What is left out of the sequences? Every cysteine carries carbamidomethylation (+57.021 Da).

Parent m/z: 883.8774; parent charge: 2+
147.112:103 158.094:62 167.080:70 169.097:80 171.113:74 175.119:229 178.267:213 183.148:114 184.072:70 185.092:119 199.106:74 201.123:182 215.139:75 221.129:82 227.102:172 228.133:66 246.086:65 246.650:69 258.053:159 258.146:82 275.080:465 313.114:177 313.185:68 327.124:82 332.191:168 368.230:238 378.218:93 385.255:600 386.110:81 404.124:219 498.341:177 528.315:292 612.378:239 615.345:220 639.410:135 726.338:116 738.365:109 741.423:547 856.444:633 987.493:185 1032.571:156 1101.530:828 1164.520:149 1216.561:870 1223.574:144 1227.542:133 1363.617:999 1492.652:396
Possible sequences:
1. NCEFDNMDENLPIR	secure
PTMs: only the fixed ones
Chemical formula: C72H111N21O27S2
Precursor error: +0.2 ppm
Matched intensity: 65%
Cleavages seen: 11 of 13
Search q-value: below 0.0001
Source protein: Uncharacterized protein (g.14010, A0A1B6GST4)
Explained peaks:
147.112 103 ?
158.094 62 y1-NH3
167.080 70 ?
169.097 80 ?
171.113 74 ?
175.119 229 y1
178.267 213 ?
183.148 114 ?
184.072 70 ?
185.092 119 ?
199.106 74 ?
201.123 182 ?
215.139 75 ?
221.129 82 ?
227.102 172 ?
228.133 66 NL internal
246.086 65 ?
246.650 69 ?
258.053 159 b2-NH3
258.146 82 ?
275.080 465 b2
313.114 177 ?
313.185 68 ?
327.124 82 ?
332.191 168 ?
368.230 238 y3-NH3
378.218 93 ?
385.255 600 y3
386.110 81 b3-H2O
404.124 219 b3
498.341 177 y4
528.315 292 ?
612.378 239 y5
615.345 220 ?
639.410 135 ?
726.338 116 ?
738.365 109 ?
741.423 547 y6
856.444 633 y7
987.493 185 y8
1032.571 156 ?
1101.530 828 y9
1164.520 149 ?
1216.561 870 y10
1223.574 144 ?
1227.542 133 ?
1363.617 999 y11
1492.652 396 y12

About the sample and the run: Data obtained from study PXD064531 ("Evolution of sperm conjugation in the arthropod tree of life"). The sample: organism: Cuerna striata; material: spermatostyles (pooled from several males); extract: SDS-PAGE gel slice, in-gel tryptic digest; fraction: gel slice 2. The digest was prepared with trypsin. MS/MS acquired on Orbitrap Fusion Lumos.